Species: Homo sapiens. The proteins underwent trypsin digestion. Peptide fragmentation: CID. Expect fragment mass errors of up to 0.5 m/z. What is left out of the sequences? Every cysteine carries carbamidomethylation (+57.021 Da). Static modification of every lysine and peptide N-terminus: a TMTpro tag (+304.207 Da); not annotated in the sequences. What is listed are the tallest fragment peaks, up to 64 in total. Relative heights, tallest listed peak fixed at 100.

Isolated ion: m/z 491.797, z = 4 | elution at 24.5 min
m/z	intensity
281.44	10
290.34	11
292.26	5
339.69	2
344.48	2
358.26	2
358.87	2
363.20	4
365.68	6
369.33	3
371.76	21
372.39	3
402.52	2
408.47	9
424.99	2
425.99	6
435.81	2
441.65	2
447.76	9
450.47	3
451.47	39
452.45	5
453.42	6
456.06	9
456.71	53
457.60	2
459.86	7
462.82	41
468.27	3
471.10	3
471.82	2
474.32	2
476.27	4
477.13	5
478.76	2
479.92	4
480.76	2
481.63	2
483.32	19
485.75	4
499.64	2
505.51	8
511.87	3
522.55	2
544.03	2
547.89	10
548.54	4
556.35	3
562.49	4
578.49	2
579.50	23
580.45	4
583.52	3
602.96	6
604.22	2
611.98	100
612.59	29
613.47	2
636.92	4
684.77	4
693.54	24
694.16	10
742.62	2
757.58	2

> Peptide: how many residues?
8 residues.

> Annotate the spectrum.
290.34 [y2++]; 371.76 [y3++]; 435.81 [y4++]; 451.47 [y1]; 452.45 [y1 13C]; 483.32 [b3++]; 547.89 [b4++]; 579.50 [y2]; 580.45 [y2 13C]; 611.98 [b5++]; 693.54 [b6++]

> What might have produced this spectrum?
KLDEQYQK (prob. 99%)

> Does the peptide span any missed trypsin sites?
Yes; the enzyme missed 1, after K1.